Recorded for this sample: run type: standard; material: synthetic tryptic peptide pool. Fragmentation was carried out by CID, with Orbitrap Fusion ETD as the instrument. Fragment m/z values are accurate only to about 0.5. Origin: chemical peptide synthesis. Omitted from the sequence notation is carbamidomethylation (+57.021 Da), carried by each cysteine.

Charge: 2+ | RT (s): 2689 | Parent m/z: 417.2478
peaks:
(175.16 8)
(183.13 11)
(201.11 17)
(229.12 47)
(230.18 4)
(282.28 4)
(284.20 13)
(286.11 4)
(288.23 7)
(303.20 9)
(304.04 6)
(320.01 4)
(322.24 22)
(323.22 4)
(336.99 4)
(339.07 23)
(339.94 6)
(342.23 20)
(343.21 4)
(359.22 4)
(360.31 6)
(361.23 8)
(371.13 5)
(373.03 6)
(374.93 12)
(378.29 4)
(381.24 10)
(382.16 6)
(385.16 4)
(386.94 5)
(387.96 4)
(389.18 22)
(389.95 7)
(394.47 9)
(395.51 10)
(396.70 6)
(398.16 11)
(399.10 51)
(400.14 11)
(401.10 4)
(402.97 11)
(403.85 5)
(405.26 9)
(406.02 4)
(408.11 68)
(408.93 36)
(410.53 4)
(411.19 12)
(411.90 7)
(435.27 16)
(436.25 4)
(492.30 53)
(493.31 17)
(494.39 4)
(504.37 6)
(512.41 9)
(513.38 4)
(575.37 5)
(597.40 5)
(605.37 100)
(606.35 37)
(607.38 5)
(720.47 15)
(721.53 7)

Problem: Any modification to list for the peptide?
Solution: The answer is no.

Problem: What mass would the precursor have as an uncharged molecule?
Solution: (m/z − 1.00728) × 2 = 832.481 Da.

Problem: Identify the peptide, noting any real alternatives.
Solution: IDLGIFR
Estimated probability: 90%
Runners-up: VELGLFR (prob. 5%)
More than one sequence is compatible with the scan.

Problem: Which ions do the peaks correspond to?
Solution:
y5	605.37
p-H2O(2+)	408.11
y4	492.30
b4	399.10
b2	229.12
y5 M+1	606.35
y2	322.24
b3	342.23
a2	201.11
y4 M+1	493.31
y3	435.27
y6	720.47
b4 M+1	400.14
b4-H2O	381.24
b5	512.41
y5(2+)	303.20
y1	175.16
y6 M+1	721.53
y3 M+1	436.25
b5 M+1	513.38

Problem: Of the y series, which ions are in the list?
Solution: y1, y2, y3, y4, y5 and y6.

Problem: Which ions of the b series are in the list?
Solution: b2, b3, b4 and b5.

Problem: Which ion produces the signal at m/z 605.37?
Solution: The peak at m/z 605.37 is the ion y5, which here means the last 5 residues (LGIFR), charge 1+.